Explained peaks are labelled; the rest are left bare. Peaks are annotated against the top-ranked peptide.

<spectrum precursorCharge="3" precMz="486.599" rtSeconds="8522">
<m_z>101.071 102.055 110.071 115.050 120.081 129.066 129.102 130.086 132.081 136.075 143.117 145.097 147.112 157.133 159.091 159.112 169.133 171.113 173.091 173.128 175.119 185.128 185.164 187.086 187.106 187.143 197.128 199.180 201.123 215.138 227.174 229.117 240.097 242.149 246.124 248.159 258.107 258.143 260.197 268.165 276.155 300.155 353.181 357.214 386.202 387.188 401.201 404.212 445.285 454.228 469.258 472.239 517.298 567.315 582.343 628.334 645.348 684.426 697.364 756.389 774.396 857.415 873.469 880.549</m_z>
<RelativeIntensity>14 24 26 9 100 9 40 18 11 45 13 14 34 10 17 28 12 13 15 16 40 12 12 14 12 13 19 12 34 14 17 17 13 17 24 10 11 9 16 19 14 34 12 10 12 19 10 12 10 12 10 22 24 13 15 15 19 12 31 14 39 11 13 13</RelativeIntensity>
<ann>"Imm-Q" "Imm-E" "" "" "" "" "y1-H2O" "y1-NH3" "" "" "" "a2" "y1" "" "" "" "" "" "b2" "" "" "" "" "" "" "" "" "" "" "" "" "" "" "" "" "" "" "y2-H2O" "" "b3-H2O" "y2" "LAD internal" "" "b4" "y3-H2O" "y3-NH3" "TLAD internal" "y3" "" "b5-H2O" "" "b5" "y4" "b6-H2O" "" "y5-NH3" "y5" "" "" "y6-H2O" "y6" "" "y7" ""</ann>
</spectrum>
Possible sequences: {"ATLADIVEQLQEK": "secure"}
Cleavages seen: 10 of 12
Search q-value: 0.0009
Source protein: Spectrin beta chain (Sptbn4, Q8VIE5)
Neutral mass: 1456.775 Da
Order not shown by the fragments: A1-T2, L3-A4

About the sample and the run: Sample source (organism): Mus musculus. Experimental condition: genotype: wild type. The enzyme used for digestion was trypsin. MS instrument: Q Exactive Plus | fragmentation: HCD.